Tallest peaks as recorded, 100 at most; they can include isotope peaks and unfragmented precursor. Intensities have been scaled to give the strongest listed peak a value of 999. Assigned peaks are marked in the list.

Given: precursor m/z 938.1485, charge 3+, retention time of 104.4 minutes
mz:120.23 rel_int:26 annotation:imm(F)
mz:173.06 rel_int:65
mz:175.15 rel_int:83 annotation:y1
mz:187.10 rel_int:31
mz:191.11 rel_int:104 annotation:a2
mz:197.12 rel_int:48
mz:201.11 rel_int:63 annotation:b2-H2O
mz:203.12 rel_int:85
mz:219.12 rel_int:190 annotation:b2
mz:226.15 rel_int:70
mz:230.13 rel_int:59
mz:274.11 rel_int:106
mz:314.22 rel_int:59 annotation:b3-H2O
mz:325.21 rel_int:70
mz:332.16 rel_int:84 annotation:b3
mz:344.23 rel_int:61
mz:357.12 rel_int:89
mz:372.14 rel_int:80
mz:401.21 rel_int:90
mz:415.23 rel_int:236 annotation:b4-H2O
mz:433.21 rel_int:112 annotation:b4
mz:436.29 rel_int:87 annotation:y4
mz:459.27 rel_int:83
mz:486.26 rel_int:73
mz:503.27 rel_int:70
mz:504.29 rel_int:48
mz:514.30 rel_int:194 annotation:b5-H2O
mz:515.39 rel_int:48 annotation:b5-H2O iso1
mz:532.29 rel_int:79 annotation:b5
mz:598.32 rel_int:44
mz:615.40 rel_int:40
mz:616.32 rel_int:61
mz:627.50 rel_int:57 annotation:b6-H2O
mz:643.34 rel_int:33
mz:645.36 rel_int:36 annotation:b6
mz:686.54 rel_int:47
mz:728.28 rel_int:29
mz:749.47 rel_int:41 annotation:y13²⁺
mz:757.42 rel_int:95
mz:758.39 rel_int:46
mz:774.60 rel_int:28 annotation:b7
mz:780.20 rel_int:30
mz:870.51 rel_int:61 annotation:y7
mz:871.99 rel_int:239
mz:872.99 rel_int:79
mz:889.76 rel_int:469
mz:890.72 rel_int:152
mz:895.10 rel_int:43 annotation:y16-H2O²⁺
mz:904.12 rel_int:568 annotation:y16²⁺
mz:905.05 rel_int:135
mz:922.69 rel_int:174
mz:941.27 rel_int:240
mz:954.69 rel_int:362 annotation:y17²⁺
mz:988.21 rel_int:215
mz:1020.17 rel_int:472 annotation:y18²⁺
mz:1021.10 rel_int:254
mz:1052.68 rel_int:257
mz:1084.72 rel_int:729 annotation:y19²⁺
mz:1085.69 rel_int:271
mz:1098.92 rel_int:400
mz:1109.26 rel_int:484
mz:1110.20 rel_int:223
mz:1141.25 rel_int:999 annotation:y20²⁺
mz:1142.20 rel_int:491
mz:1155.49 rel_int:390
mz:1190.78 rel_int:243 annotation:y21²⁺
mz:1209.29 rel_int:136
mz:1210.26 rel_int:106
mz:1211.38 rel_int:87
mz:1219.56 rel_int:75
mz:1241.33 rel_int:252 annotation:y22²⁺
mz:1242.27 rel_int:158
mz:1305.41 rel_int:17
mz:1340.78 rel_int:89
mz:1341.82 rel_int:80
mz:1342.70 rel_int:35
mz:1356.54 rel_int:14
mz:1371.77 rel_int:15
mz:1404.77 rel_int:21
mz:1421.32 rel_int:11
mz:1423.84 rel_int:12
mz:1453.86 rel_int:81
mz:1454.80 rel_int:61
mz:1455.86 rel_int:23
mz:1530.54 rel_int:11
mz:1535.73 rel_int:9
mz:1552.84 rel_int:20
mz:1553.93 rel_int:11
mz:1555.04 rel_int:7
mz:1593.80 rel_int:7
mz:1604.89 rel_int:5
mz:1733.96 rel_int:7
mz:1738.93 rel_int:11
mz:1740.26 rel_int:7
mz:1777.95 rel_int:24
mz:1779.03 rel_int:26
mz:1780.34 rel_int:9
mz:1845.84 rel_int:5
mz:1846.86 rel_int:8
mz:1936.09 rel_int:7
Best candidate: AFITVLEMTPVLGTEIINYRDGM[+15.9949]GR (prob. 99%)
Precursor error: -2.2 ppm; Share of listed intensity explained: 42%; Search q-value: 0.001; Protein: Gephyrin (Gphn, Q8BUV3); Location: 362-386; Organism: Mus musculus; Residues whose order the peaks leave open: A1-F2, P10-L12, G13-N18, Y19-D21, G22-G24

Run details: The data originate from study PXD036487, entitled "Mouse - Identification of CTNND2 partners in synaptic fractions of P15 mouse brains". Material from Mus musculus was analysed. Sample details: strain: Swiss; material: brain synaptic membrane fraction; time: postnatal day 15. Digested with trypsin. Note that the data were acquired on Orbitrap Fusion with HCD fragmentation. Fragment m/z values are accurate only to about 0.5.